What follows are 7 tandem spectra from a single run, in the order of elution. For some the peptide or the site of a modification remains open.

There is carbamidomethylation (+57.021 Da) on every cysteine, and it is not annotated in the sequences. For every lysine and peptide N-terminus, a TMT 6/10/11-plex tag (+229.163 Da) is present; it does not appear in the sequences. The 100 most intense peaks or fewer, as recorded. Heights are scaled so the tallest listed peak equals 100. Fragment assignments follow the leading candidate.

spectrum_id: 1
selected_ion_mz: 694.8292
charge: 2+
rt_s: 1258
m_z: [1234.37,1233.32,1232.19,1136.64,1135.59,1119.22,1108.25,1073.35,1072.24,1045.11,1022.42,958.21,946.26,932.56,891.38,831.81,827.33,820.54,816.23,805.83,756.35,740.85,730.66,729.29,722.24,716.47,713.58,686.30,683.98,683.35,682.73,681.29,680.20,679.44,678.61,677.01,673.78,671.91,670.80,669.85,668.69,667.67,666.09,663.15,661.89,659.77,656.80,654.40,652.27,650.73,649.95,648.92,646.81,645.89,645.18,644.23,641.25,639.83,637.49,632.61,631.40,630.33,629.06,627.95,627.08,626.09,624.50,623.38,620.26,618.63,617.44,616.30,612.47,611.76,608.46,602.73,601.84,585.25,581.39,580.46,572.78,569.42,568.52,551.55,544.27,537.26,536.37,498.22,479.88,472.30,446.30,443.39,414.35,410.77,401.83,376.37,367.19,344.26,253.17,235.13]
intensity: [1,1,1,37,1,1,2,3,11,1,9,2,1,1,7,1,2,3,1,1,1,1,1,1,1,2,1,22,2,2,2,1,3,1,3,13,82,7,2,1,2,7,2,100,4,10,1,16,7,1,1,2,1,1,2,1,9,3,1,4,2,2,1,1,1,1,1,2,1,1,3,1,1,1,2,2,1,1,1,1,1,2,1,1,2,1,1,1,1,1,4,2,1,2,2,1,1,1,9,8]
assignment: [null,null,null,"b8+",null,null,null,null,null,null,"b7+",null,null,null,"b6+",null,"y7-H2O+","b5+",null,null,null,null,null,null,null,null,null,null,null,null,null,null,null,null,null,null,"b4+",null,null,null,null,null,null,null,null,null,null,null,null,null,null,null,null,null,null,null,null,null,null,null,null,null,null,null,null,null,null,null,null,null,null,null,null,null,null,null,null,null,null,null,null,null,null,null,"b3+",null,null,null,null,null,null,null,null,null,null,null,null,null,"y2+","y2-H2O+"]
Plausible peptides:
1. NVTEM(ox)AMNPH, high

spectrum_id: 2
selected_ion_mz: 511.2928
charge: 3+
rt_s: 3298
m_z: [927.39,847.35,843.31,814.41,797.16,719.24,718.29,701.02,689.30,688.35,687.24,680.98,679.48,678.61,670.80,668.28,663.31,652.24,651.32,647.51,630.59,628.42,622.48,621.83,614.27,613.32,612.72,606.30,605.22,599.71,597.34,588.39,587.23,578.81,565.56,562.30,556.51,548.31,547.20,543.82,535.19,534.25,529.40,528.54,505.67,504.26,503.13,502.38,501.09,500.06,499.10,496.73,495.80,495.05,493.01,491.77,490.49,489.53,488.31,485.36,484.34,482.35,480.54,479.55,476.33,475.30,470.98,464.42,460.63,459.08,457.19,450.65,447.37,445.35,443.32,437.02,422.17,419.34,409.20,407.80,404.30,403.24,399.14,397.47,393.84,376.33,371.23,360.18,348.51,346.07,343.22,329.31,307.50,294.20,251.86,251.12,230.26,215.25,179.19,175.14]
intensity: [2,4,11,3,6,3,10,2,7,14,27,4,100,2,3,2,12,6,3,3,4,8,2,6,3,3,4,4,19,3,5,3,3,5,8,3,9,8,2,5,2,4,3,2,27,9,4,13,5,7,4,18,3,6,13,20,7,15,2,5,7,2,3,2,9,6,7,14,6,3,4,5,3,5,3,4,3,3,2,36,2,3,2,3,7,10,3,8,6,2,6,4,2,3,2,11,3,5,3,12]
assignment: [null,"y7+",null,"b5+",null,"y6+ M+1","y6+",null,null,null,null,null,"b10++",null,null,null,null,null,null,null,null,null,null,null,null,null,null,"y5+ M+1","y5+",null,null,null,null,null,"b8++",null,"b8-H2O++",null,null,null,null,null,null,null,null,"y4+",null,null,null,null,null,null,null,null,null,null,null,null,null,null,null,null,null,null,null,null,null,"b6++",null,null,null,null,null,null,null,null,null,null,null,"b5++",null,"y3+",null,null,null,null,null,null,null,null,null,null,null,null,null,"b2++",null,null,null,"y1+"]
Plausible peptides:
1. RDLAEITTLDR, high

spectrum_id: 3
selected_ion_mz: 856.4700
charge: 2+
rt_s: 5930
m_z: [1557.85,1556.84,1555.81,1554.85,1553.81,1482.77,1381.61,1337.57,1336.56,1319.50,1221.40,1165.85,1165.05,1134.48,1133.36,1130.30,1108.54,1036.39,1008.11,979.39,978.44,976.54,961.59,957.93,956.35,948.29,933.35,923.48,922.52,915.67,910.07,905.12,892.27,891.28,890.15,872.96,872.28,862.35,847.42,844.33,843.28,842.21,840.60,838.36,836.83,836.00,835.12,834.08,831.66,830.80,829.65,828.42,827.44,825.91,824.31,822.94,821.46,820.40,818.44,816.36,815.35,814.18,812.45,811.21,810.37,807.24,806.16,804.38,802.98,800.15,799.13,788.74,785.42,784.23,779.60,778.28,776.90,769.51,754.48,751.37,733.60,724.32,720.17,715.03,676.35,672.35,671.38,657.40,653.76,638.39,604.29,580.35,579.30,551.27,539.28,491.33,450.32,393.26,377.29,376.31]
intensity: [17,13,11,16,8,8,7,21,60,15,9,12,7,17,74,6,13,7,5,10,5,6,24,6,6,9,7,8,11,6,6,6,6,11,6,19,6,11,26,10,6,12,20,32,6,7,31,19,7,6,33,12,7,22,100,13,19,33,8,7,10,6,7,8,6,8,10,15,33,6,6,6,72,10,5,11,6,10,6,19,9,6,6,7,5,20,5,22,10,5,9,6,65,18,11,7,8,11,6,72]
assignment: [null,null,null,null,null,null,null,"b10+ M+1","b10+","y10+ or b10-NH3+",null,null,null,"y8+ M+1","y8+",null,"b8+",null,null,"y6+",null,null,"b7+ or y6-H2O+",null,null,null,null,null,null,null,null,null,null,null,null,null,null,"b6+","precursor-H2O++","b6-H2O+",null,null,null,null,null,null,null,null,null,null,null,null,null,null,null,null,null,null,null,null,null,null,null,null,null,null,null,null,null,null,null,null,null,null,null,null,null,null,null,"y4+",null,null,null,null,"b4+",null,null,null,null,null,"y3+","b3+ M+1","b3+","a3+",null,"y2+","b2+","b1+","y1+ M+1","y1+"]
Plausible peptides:
1. YGEPGEVFIN(deam)K, high

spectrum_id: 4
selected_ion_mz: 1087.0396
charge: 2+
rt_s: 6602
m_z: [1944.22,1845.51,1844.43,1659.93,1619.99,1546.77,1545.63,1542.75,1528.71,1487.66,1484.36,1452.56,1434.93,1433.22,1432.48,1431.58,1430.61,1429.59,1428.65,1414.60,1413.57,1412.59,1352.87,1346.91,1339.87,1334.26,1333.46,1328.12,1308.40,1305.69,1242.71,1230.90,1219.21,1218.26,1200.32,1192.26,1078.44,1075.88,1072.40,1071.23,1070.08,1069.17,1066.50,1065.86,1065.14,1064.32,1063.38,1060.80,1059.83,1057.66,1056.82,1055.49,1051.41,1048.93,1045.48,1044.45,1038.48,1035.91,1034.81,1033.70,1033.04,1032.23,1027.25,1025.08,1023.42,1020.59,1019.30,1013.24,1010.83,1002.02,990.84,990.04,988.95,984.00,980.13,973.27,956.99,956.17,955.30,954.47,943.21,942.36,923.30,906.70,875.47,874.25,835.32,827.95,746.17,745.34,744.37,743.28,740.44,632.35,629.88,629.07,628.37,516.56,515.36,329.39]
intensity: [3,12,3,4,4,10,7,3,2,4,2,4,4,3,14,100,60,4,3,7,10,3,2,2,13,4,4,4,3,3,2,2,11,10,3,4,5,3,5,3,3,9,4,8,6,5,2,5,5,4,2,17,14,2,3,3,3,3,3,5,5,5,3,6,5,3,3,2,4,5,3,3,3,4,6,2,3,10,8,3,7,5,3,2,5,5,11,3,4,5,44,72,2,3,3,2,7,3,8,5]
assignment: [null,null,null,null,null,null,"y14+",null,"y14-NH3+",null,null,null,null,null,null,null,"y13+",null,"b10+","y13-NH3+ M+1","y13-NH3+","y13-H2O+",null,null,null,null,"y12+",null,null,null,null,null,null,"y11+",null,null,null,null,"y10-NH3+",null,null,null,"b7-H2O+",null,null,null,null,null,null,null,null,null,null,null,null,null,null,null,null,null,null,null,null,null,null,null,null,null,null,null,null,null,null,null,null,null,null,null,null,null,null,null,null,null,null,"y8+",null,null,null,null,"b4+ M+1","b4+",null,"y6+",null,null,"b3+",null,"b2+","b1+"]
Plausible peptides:
1. VWLDPN(deam)ETNEIANANSR, fairly high
2. VWLDPNETN(deam)EIANANSR, very low
Positional isomers that this scan does not fully resolve.

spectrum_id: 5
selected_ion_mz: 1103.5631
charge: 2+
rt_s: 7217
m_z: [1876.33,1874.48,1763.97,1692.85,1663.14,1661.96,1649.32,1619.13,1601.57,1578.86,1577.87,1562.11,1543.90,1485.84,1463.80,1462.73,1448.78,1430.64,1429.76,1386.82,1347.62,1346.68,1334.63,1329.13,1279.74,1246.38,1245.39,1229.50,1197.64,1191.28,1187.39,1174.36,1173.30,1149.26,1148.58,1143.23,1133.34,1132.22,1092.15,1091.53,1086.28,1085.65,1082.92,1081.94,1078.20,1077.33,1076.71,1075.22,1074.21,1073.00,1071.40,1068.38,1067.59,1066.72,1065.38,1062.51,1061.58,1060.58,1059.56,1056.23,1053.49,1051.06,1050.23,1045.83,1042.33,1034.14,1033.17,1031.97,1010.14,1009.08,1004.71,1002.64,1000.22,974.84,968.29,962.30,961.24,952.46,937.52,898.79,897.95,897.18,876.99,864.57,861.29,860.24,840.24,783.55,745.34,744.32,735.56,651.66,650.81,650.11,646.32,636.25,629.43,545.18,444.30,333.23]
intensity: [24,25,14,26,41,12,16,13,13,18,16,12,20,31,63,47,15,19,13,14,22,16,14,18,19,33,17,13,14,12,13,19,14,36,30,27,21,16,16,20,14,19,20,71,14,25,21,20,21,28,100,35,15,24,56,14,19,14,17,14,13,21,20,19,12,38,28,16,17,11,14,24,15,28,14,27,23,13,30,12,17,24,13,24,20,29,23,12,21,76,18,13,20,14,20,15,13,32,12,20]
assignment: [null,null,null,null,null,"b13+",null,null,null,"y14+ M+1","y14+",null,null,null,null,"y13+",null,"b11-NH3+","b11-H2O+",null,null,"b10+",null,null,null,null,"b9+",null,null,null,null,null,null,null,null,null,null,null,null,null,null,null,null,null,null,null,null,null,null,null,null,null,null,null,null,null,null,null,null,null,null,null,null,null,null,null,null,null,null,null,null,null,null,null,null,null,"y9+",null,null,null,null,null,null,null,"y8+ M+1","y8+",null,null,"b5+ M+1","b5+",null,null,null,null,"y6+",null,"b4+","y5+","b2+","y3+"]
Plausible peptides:
1. TLANDCEVLTTLTPDTGR, high

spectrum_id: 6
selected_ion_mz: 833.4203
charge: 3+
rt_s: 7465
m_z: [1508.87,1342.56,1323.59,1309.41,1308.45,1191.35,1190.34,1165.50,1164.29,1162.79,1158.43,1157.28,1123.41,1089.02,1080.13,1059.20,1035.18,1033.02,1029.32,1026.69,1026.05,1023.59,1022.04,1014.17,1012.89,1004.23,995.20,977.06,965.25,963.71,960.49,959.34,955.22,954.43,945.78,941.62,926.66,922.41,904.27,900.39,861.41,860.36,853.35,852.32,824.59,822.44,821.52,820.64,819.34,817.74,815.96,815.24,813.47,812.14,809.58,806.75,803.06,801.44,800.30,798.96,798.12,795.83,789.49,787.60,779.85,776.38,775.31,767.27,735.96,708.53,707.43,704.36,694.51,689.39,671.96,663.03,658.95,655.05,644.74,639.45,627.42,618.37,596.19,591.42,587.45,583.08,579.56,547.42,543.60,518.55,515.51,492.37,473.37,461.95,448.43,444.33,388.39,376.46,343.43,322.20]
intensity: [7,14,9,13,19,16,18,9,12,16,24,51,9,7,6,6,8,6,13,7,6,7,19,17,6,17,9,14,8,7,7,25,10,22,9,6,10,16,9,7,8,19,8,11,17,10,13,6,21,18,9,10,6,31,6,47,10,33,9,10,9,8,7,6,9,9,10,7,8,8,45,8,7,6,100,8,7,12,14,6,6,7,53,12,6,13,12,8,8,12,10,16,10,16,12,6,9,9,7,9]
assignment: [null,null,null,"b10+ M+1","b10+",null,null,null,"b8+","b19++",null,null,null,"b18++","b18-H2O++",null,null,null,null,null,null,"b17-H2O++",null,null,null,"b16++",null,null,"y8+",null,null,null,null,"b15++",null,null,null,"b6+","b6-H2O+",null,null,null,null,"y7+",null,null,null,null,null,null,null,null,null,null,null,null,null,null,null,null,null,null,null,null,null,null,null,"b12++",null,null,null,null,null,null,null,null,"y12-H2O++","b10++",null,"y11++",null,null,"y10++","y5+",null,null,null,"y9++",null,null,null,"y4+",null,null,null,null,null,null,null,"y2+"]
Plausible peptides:
1. MQAQAM(diox)LEGSPQLNM(ox)VGLFR, very low
2. M(diox)QAQAMLEGSPQLNM(ox)VGLFR, very low
Positional isomers that this scan does not fully resolve.

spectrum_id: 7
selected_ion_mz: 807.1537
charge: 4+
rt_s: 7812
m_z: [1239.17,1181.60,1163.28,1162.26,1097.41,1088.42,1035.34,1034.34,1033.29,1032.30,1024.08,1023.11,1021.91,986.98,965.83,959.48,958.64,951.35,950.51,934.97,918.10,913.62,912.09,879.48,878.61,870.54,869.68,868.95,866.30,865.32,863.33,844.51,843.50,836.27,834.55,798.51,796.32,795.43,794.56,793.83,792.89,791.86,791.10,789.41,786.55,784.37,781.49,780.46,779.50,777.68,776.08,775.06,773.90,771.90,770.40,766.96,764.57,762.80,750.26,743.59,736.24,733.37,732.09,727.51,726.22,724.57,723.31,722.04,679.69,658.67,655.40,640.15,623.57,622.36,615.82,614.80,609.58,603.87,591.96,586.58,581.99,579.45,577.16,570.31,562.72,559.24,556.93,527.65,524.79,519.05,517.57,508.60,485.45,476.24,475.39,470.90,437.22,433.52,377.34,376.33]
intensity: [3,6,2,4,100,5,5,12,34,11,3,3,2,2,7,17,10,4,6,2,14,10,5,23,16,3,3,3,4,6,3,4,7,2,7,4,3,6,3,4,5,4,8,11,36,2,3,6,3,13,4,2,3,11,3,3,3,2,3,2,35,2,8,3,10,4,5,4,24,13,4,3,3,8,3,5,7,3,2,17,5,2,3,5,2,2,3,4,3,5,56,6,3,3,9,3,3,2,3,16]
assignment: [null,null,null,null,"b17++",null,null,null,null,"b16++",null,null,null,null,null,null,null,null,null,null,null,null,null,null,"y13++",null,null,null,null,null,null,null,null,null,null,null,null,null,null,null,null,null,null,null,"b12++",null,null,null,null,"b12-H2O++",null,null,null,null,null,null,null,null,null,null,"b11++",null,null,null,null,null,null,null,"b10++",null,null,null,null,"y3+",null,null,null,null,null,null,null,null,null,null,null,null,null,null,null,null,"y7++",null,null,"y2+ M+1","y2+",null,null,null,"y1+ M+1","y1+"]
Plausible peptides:
1. AYHEQLSVAEITNACFEPAN(deam)QM(ox)VK, low
2. AYHEQLSVAEITN(deam)ACFEPANQM(ox)VK, low
Positional isomers that this scan does not fully resolve.

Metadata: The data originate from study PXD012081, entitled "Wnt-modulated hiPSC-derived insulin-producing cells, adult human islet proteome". The sample was taken from Homo sapiens. The enzyme used for digestion was trypsin. Spectra from Orbitrap Fusion, fragmentation method CID. MS2 resolution: low (0.5 m/z tolerance).